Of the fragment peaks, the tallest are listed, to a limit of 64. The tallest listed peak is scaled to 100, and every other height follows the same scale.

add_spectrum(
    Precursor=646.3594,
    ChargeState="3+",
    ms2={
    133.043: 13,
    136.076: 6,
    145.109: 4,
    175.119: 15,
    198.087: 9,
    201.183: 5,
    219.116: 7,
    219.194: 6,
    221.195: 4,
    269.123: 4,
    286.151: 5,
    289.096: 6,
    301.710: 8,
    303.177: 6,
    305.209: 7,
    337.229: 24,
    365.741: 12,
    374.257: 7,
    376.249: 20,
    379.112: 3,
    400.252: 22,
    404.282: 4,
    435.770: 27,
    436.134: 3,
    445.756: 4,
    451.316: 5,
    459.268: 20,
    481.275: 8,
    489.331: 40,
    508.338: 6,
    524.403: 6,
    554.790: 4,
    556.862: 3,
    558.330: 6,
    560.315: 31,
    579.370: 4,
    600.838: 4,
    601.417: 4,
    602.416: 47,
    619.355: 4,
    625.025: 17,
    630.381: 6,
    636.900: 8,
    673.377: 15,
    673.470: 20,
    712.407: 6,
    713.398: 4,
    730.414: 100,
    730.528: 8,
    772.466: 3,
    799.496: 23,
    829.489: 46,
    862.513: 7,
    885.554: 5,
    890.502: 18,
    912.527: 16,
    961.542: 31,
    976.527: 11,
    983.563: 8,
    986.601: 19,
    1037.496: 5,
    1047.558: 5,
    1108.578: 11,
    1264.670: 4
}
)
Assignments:
133.04,C(cam) immonium
175.12,y1
286.15,y2-NH3
289.10,AGC[+57.0215] internal
303.18,y2
376.25,b1
379.11,C[+57.0215]AM[+15.9949] internal
436.13,GC[+57.0215]AM[+15.9949] internal
459.27,y4
489.33,b2
560.32,y5
602.42,b3
625.03,prec-CH4SO+++
712.41,y7-H2O
713.40,y7-NH3
730.41,y7
829.49,y8
862.51,a6
890.50,b6
912.53,y9-CH4SO
961.54,b7
976.53,y9
983.56,y10-CH4SO
1047.56,y10
1108.58,b8
1264.67,b10
Leading candidate: [+304.2054]-ALLAGC[+57.0215]AM[+15.9949]VGLTGVQR (99%)
Mods: an iTRAQ 8-plex tag on the N-terminus, carbamidomethylation on C6 and oxidation on M8; Elemental formula: C75[13C]7H145N24[15N]O24S2; Precursor mass error: +1.2 ppm; Matched intensity: 60%; Backbone bonds with an ion: 12 of 15; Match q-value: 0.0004; Species: Phaeodactylum tricornutum

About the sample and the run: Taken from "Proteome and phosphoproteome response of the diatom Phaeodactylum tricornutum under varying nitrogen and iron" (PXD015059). Sample: Phaeodactylum tricornutum. The sample: material: cells. Proteolysis: trypsin. Run on LTQ Orbitrap Velos.